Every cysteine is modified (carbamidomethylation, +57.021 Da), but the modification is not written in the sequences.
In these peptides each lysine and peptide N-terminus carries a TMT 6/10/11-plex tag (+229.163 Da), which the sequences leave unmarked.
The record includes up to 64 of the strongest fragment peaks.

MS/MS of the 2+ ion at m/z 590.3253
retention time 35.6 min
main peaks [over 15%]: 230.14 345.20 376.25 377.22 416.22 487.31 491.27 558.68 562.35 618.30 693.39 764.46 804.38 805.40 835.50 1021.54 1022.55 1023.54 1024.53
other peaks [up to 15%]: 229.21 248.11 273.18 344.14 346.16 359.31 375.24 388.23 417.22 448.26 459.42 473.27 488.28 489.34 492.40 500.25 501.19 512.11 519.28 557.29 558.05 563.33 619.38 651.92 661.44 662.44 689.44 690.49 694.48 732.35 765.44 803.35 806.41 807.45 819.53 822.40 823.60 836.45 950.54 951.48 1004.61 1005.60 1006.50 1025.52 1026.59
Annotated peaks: b1 = 345.20; y1-NH3 = 359.31; y1 = 376.25; y1 M+1 = 377.22; a2 = 388.23; b2 = 416.22; b2 M+1 = 417.22; a3 = 459.42; y2-H2O = 473.27; b3 = 487.31; b3 M+1 = 488.28; y2 = 491.27; y2 M+1 = 492.40; y3 = 562.35; y3 M+1 = 563.33; b4 = 618.30; b4 M+1 = 619.38; b5 = 689.44; b5 M+1 = 690.49; y4 = 693.39; y4 M+1 = 694.48; y5 = 764.46; y5 M+1 = 765.44; b6 = 804.38; b6 M+1 = 805.40; y6 = 835.50; y6 M+1 = 836.45
Possible peptides: {"DAAMADK": "near certain, 99%"}
Mods: only the fixed ones; Theoretical neutral mass: 1178.6371 Da; Mass error: -0.9 ppm; Explained intensity: 60%; Backbone bonds with an ion: 6 of 6; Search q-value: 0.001; Neutral mass: 1178.636 Da

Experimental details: The sample under study is from Pelagomonas calceolata. Conditions of this sample: strain: CCMP1756; material: cells; medium: Aquil synthetic seawater; mixed conditions: iron replete, deplete and resupply at high and low light, day and night, plus pooled reference; fraction: 3. The digestion used trypsin. Run on LTQ Orbitrap Velos, fragmented with CID. Fragments were measured at unit resolution, so match them within 0.5 m/z.